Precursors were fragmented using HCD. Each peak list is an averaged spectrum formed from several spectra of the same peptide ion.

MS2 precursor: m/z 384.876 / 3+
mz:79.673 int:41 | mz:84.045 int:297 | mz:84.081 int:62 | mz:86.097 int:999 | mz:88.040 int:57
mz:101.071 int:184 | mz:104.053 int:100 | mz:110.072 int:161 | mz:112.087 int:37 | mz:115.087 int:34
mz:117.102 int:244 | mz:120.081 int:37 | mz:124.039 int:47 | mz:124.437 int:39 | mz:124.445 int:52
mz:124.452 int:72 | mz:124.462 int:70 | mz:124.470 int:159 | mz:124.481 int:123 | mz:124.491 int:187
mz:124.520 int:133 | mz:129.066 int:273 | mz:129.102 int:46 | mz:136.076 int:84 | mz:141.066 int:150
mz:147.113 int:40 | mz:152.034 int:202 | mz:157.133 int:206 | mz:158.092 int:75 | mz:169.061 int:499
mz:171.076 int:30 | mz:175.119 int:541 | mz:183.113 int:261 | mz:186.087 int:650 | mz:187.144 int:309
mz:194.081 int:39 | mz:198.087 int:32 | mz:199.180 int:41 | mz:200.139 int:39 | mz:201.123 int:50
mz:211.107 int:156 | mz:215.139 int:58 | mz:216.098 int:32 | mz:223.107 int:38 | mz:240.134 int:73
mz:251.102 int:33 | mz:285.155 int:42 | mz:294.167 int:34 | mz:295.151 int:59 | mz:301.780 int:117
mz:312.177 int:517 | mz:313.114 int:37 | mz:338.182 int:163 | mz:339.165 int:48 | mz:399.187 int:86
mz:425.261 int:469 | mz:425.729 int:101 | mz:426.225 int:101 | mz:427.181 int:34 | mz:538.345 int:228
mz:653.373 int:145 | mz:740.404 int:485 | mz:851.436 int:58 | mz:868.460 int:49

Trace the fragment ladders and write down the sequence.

The uncharged mass of the precursor at m/z 384.876 (3+) is 1151.606 Da.

y series, C-terminal end first, starting from the mass of water plus a proton (19.018):
y1 175.119: +156.101 = R
y2 312.177: +137.058 = H
y3 425.261: +113.084 = L/I
y4 538.345: +113.084 = L/I
y5 653.373: +115.028 = D
y6 740.404: +87.031 = S
y7 868.460: +128.056 = Q
Whole peptide (MH+) minus the last y ion: 284.15 = perhaps Q + R (order unknown)

b series, read from the N-terminus, beginning at a proton (1.007):
b2 186.087: +185.080 = perhaps A + N, or G + Q (order unknown)
b3 285.155: +99.068 = V

These singly charged ions give only part of the sequence: [gap 185.080]VQSDLLHR. L stands for leucine or isoleucine, which have the same mass.

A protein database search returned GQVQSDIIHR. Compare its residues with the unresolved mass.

185.080 = GQ (calculated 185.080)
Whole peptide: calculated 1151.605 Da, measured 1151.606.

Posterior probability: 99%
Fragment annotation: immonium Q-NH3 (84.045), immonium L/I (86.097), immonium D (88.040), immonium Q (101.071), immonium H (110.072), immonium R-NH3 (112.087), a2+ (158.092), b2-NH3+ (169.061), y1+ (175.119), b2+ (186.087), internal QS-H2O (198.087), internal QS (216.098), b3+ (285.155), y2-H2O+ (294.167), y2-NH3+ (295.151), y2+ (312.177), y3+ (425.261), y7-H2O++ (425.729), y7-NH3++ (426.225), y4+ (538.345), y5+ (653.373), y6+ (740.404), y7-NH3+ (851.436), y7+ (868.460)